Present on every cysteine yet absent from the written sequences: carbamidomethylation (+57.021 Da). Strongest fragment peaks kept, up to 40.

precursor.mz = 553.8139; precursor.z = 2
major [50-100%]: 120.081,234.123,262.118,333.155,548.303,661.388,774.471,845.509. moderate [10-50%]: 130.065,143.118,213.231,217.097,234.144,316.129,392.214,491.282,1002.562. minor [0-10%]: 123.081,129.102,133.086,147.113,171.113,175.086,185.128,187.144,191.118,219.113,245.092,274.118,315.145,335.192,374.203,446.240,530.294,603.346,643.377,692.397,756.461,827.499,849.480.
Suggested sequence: NFALLGVGTSK
Probability correct: 99%
Runners-up: none
Elemental formula: C50H83N13O15; Theoretical neutral mass: 1105.6132 Da; Explained intensity: 86%; Cleavages seen: 9 of 10; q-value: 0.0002; From protein: Ubiquitin-like modifier-activating enzyme 6 (UBA6, A0AVT1); Organism: Homo sapiens; Order not fixed by the main ion series: N1-F2
Ions assigned: 147.113 [y1]; 234.144 [y2]; 335.192 [y3]; 392.214 [y4]; 491.282 [y5]; 548.303 [y6]; 661.388 [y7]; 774.471 [y8]; 845.509 [y9]; 262.118 [b2]; 333.155 [b3]; 446.240 [b4]; 129.102 [y1-H2O]; 374.203 [y4-H2O]; 530.294 [y6-H2O]; 643.377 [y7-H2O]; 756.461 [y8-H2O]; 827.499 [y9-H2O]; 245.092 [b2-NH3]; 315.145 [b3-H2O]; 316.129 [b3-NH3]; 234.123 [a2]; 143.118 [int LG-CO]; 171.113 [int LG]; 185.128 [int AL]; 191.118 [int FA-CO]; 219.113 [int FA]; 120.081 [imm(F)]

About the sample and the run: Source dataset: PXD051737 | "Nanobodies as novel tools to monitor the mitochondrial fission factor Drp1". The biological source of the sample is Homo sapiens. Sample details: strain: U2OS; material: cell lysate pull-down (bound fraction); extract: nanotrap immunoprecipitation. The protease used was trypsin. The spectra were recorded on Q Exactive HF. Fragment peaks have been charge-reduced to 1+ wherever their charge could be determined.